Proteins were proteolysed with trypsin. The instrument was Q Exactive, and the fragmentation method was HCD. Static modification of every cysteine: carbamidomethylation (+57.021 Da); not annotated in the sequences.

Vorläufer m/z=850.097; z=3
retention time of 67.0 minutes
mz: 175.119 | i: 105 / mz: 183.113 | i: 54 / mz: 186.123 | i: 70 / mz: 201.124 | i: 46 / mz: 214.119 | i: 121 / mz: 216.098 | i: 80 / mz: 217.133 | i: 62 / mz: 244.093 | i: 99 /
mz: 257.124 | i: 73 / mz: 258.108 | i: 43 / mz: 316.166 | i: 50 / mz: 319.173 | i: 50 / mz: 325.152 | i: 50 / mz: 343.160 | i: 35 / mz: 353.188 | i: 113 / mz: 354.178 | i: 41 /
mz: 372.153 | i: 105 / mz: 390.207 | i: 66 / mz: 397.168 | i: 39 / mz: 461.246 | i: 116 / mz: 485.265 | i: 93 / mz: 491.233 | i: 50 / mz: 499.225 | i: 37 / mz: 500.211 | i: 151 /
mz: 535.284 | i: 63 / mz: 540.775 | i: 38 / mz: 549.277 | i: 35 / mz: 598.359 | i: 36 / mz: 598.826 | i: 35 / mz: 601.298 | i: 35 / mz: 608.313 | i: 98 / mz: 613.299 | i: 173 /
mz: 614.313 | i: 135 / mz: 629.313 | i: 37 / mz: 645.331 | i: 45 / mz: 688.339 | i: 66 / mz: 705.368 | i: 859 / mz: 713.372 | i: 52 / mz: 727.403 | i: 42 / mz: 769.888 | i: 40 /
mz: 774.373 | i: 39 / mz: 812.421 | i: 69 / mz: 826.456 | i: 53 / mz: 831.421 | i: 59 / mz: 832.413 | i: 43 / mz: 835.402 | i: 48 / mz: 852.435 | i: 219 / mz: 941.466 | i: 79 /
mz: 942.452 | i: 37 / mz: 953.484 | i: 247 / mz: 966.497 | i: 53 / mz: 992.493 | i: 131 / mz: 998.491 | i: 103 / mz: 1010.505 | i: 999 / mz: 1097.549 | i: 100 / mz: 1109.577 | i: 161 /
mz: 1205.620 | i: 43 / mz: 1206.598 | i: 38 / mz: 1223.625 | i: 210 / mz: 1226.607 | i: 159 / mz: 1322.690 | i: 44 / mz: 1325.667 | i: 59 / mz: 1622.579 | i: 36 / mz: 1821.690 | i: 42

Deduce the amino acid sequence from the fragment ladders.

Since the precursor at m/z 850.097 has charge 3+, its neutral mass is 2547.269 Da.

y fragments, read from the C-terminus, starting with one water and one proton (19.018):
y1 175.119: +156.101 = R
y3 319.173: +144.054 = a gap consistent with G + S
y4 390.207: +71.034 = A
y5 461.246: +71.039 = A
y6 608.313: +147.067 = F
y7 705.368: +97.055 = P
y8 852.435: +147.067 = F
y9 953.484: +101.049 = T
y10 1010.505: +57.021 = G
y11 1109.577: +99.072 = V
y12 1223.625: +114.048 = N
y13 1322.690: +99.065 = V
What remains between the final y ion and the whole peptide (MH+)? 1225.59 = an unresolved gap

b ladder, starting at 1.007 for a proton, read from the N-terminus:
b2 244.093: +243.086 = a gap consistent with D + Q, or E + N, or G + W
b3 372.153: +128.060 = Q
b4 500.211: +128.058 = Q
b5 613.299: +113.088 = L/I
b7 812.421: +199.122 = a gap consistent with A + K
b8 941.466: +129.045 = E
b9 998.491: +57.025 = G
b10 1097.549: +99.058 = V
b11 1226.607: +129.058 = E
b12 1325.667: +99.060 = V

That gives {243.086}QQL{199.122}EGVEVNVGTFPFAA{144.054}R; these steps do not settle the rest. L = Leu or Ile.

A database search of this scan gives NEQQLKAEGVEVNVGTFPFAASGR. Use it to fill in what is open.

243.086 = NE (calculated 243.086)
199.122 = KA (calculated 199.132)
144.054 = SG (calculated 144.053)
Total: 2547.272 Da calculated, 2547.269 Da from the precursor.

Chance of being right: 0.99
Interpreted peaks:
1010.505 y10
705.368 y7
953.484 y9
852.435 y8
1223.625 y12
613.299 b5
1109.577 y11
1226.607 b11
500.211 b4
992.493 y10-H2O
214.119 internal VN
461.246 y5
353.188 y7²⁺
175.119 y1
372.153 b3
998.491 b9
1097.549 b10
244.093 b2
608.313 y6
216.098 a2
941.466 b8
257.124 internal QQ
186.123 internal VN-CO
812.421 b7
390.207 y4
688.339 y7-NH3
1325.667 b12
316.166 internal PFA
319.173 y3
325.152 internal EVN-H2O
491.233 b9-NH3²⁺
835.402 y8-NH3
1322.690 y13
1205.620 y12-H2O
258.108 internal EQ
769.888 b14²⁺
1206.598 y12-NH3
540.775 b10-NH3²⁺
343.160 internal EVN
549.277 b10²⁺